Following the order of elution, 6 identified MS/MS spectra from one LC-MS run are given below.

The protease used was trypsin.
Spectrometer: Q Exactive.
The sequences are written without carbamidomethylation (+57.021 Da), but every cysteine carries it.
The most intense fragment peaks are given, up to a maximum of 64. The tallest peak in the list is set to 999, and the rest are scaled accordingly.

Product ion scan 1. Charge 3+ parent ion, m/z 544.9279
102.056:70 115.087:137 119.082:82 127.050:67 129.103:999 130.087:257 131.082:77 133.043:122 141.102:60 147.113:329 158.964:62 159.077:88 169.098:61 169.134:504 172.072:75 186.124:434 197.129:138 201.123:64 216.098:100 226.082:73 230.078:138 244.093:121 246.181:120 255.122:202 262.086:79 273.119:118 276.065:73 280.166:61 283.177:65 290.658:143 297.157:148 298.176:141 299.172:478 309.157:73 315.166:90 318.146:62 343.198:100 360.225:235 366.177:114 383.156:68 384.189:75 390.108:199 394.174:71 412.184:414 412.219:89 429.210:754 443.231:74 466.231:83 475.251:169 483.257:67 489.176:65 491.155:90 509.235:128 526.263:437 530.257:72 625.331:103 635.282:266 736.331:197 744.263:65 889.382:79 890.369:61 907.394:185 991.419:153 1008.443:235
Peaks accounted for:
y1+: 147.11
y2+: 246.18
y3+: 360.23
y4+: 475.25
y5+: 635.28
y5++: 318.15
y6+: 736.33
y8+: 907.39
y9+: 1008.44
b2+: 186.12
b3+: 315.17
b4+: 429.21
b5+: 526.26
b6+: 625.33
y1-H2O+: 129.10
y1-NH3+: 130.09
y3-NH3+: 343.20
y8-H2O+: 889.38
y8-NH3+: 890.37
y9-NH3+: 991.42
b2-NH3+: 169.10
b3-H2O+: 297.16
b4-NH3+: 412.18
b5-NH3+: 509.24
b5-NH3++: 255.12
int TG-CO: 131.08
int TG: 159.08
int PV-CO: 169.13
int GN: 172.07
int PV: 197.13
int VT: 201.12
int NT: 216.10
int EN-H2O: 226.08
int DN: 230.08
int EN: 244.09
int TC: 262.09
int TGN: 273.12
int CD: 276.07
int PVT-H2O: 280.17
int PVT: 298.18
int CDN: 390.11
int NPVT: 412.22
int CDNV: 489.18
int NTCD: 491.16
immonium E: 102.06
immonium C(cam): 133.04
Proposed sequence: GKENPVTGNTCDNVK - 0.99
PTMs: only the fixed ones | Formula: C65H109N21O26S | Share of listed intensity explained: 82% | Backbone bonds with an ion: 12 of 14

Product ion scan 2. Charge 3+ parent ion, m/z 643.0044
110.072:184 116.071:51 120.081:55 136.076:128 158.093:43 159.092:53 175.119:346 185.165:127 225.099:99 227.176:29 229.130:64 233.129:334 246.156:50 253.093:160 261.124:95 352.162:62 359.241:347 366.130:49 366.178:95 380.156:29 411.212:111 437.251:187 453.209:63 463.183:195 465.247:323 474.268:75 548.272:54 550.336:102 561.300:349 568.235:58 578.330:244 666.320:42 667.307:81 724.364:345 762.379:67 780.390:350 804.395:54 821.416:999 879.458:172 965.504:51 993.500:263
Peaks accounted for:
y1+: 175.12
y2+: 246.16
y3+: 359.24
y4+: 474.27
y5+: 561.30
y6+: 724.36
y7+: 821.42
y7++: 411.21
b4+: 465.25
b4++: 233.13
b5+: 578.33
b7+: 780.39
b8+: 879.46
b9+: 993.50
y1-NH3+: 158.09
y2-NH3+: 229.13
y7-NH3+: 804.40
b7-H2O+: 762.38
a2+: 185.17
a4+: 437.25
a5+: 550.34
a9+: 965.50
int DH-CO: 225.10
int DH: 253.09
int PY: 261.12
int VDH: 352.16
int YSD: 366.13
int DHI: 366.18
int DHIS: 453.21
int PYSD: 463.18
immonium H: 110.07
immonium Y: 136.08
Proposed sequence: IVDHISDVNLPYSDIAR - 0.99
PTMs: none | Formula: C85H135N23O28 | Share of listed intensity explained: 93% | Backbone bonds with an ion: 12 of 16

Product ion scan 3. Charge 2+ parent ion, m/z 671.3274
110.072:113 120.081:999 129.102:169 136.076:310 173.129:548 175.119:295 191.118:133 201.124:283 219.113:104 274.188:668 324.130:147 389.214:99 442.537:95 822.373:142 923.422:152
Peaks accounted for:
y1+: 175.12
y2+: 274.19
y3+: 389.21
y7+: 822.37
y8+: 923.42
b2+: 201.12
a2+: 173.13
int FA-CO: 191.12
int FA: 219.11
immonium F: 120.08
Proposed sequence: SLFATGNFDDVR - 0.99
PTMs: none | Formula: C59H88N16O20 | Share of listed intensity explained: 80% | Backbone bonds with an ion: 6 of 11

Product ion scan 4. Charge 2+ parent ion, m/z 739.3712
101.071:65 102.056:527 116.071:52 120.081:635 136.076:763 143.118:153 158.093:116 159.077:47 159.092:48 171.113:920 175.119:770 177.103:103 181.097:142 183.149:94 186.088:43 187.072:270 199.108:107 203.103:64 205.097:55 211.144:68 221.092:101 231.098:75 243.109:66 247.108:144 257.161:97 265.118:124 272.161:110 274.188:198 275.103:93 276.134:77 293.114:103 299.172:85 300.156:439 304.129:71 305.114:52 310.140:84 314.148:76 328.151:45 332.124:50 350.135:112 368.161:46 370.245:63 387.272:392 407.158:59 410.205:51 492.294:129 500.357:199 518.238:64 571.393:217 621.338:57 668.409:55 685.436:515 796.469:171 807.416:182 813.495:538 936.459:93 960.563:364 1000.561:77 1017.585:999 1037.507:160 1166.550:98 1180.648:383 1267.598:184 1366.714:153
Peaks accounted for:
y1+: 175.12
y2+: 274.19
y4+: 492.29
y5+: 621.34
y6+: 807.42
y7+: 936.46
y8+: 1037.51
y9+: 1166.55
y10+: 1267.60
b2+: 211.14
y1-NH3+: 158.09
y2-NH3+: 257.16
a2+: 183.15
int PTE-H2O: 310.14
int PTE: 328.15
immonium E: 102.06
immonium F: 120.08
immonium W: 159.09
Proposed sequence: LPTETEWEFAVR - 0.99
PTMs: none | Formula: C68H100N16O21 | Share of listed intensity explained: 29% | Backbone bonds with an ion: 9 of 11

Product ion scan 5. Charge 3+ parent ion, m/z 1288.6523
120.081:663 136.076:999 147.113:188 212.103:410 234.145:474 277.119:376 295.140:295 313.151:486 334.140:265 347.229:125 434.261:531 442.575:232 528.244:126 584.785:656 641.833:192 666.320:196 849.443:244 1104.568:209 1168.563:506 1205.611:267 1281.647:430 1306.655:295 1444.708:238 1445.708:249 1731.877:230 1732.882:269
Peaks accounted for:
y1+: 147.11
y2+: 234.15
y3+: 347.23
y4+: 434.26
y10+: 1104.57
y11+: 1205.61
y12+: 1306.66
y16+: 1731.88
b8+: 849.44
b11+: 1168.56
b11++: 584.79
b12+: 1281.65
b13+: 1444.71
int PN: 212.10
int FE: 277.12
int PNT-H2O: 295.14
int PNT: 313.15
int FEG: 334.14
immonium F: 120.08
immonium Y: 136.08
b13+ iso1: 1445.71
y16+ iso1: 1732.88
Proposed sequence: LPTLSHEAFGDIYLFEGELPNTLTTSNNNQLSLSK - 0.90
PTMs: none | Formula: C172H267N43O58 | Share of listed intensity explained: 92% | Backbone bonds with an ion: 12 of 34

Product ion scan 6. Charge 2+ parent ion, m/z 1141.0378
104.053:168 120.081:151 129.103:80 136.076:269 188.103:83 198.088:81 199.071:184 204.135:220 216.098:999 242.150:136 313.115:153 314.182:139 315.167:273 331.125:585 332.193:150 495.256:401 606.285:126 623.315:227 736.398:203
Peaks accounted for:
y2+: 204.14
y3+: 332.19
y4+: 495.26
y5+: 623.32
y6+: 736.40
b2+: 216.10
b3+: 331.13
y1-H2O+: 129.10
y3-H2O+: 314.18
y3-NH3+: 315.17
y5-NH3+: 606.29
b2-H2O+: 198.09
b2-NH3+: 199.07
b3-H2O+: 313.12
a2+: 188.10
int LQ: 242.15
immonium M: 104.05
immonium F: 120.08
immonium Y: 136.08
Proposed sequence: NTDMFGYVDGLNFALQYQGK - 0.90
PTMs: none | Formula: C103H149N25O32S | Share of listed intensity explained: 100% | Backbone bonds with an ion: 7 of 19